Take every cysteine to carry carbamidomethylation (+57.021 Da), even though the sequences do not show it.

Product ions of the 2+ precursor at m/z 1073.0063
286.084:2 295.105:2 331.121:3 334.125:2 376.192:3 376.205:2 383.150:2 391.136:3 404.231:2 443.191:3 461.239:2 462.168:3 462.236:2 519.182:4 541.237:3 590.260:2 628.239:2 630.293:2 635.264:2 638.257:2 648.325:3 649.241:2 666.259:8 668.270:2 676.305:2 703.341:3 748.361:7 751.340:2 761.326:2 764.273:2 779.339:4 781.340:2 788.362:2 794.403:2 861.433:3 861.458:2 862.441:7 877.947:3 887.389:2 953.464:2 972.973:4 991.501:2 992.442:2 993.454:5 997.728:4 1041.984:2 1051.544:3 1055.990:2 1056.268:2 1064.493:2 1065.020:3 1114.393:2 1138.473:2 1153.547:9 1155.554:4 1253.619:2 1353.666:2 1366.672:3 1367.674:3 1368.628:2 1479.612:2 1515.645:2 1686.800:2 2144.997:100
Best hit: SDMGAGFLNVYELTWEGQK
Posterior probability: 99%
Monoisotopic mass: 2143.9885 Da
Precursor mass error: +4.5 ppm
Matched intensity: 59%
Cleavages seen: 9 of 18
Peaks accounted for:
b4+ 391.14
y4+ 461.24
b5+ 462.17
b6+ 519.18
y5-NH3+ 630.29
b7+ 666.26
y6+ 748.36
b8-H2O+ 761.33
b8+ 779.34
y7+ 861.46
y15++ 877.95
b10+ 992.44
parent-NH3++ 1064.49
b11-NH3+ 1138.47
y9+ 1153.55
y11+ 1366.67
y11+ M+1 1367.67
parent+ 2145.00

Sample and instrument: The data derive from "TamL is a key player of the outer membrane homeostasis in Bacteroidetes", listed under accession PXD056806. Organism of origin: Flavobacterium johnsoniae. Outer membrane or OMV proteins digested by FASP with trypsin; nanoLC (C18 Aurora 25 cm, 60 min gradient) on timsTOF Pro with DDA-PASEF. Experimental condition: medium: CYE medium. The protease used was trypsin. Source instrument: timsTOF Pro.